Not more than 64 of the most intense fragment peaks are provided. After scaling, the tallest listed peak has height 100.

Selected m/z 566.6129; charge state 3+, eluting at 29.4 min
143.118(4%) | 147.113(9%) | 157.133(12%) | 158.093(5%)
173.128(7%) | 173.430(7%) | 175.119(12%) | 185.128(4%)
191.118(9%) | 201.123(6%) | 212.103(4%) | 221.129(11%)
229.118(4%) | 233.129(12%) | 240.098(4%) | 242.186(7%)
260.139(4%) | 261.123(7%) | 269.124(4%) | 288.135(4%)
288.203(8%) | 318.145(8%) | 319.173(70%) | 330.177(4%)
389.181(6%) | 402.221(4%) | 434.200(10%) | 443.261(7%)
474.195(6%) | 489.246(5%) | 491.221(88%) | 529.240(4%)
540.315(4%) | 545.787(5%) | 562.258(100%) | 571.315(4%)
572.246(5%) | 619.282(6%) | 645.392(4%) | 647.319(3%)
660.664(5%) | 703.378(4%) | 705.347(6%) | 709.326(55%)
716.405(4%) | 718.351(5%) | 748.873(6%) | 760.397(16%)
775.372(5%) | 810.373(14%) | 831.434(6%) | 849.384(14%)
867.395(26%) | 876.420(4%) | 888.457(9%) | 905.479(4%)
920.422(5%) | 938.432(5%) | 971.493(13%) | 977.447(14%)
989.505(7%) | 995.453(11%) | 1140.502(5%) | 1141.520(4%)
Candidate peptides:
- IKGGSPYGAGTFAGDGSR (prob. 99%)
PTMs: none | Chemical formula: C73H112N22O25 | Precursor mass error: -0.0 ppm | Intensity explained: 76% | Bond coverage: 13 of 17 | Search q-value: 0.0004 | Organism: Beta vulgaris | Observed mass: 1696.817 Da | Residues the ladder does not order: I1-K2, G3-S5, G16-S17
Ions assigned:
158.093,y1-17
175.119,y1
233.129,internal-PY-28
242.186,b2
261.123,internal-PY
318.145,internal-PYG
319.173,y3
330.177,internal-KGGS
389.181,internal-PYGA
434.200,y4
443.261,b5
474.195,y5-17
491.221,y5
540.315,b6
562.258,y6
619.282,y13-18^2
703.378,b7
709.326,y7
760.397,b8
810.373,y8
831.434,b9
849.384,y9-18
867.395,y9
888.457,b10
920.422,y10-18
938.432,y10
971.493,b11-18
977.447,y11-18
989.505,b11
995.453,y11
1140.502,y12-18

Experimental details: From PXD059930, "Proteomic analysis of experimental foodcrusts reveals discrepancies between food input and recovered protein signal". Protease used: trypsin. Fragmentation: HCD; instrument: Orbitrap Fusion.